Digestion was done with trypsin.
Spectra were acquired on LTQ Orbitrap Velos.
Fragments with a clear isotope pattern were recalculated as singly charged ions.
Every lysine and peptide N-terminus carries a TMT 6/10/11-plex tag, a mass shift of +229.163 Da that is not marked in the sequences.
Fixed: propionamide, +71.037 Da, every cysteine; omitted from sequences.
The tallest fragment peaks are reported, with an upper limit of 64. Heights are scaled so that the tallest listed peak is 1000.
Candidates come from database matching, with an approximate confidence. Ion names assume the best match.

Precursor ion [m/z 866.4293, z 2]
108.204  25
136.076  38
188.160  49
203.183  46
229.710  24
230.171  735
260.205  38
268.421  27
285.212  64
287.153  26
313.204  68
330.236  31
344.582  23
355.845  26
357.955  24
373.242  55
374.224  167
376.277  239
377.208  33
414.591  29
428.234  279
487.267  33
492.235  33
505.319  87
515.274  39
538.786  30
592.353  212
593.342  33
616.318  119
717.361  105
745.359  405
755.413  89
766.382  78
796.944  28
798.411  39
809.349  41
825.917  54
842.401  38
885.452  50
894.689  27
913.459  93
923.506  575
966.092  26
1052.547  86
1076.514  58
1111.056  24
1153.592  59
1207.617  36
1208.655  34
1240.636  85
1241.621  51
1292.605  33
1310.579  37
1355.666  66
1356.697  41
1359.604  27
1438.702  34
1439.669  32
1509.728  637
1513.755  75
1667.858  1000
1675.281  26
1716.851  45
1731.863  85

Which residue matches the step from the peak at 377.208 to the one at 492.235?
Between the peaks lies a gap of 115.027, matching aspartate (D), for which the residue mass is 115.027.

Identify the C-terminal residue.
Lysine (K)

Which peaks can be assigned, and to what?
{"imm(Y)": 136.076, "tag ion": 230.171, "y1": 376.277, "b1": 377.208, "b2-CH4SO": 428.234, "b2": 492.235, "y2": 505.319, "y3": 592.353, "b4-CH4SO": 616.318, "b5-CH4SO": 745.359, "y4": 755.413, "b5": 809.349, "y6": 923.506, "y7": 1052.547, "b8-CH4SO": 1076.514, "y8": 1153.592, "y9": 1240.636, "y10": 1355.666, "precursor": 1731.863}

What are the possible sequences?
M[+15.9949]DSTEPAYSEK
Confidence in the match: 0.99

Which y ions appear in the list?
y1, y2, y3, y4, y6, y7, y8, y9 and y10.

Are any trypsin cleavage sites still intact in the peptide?
No, none.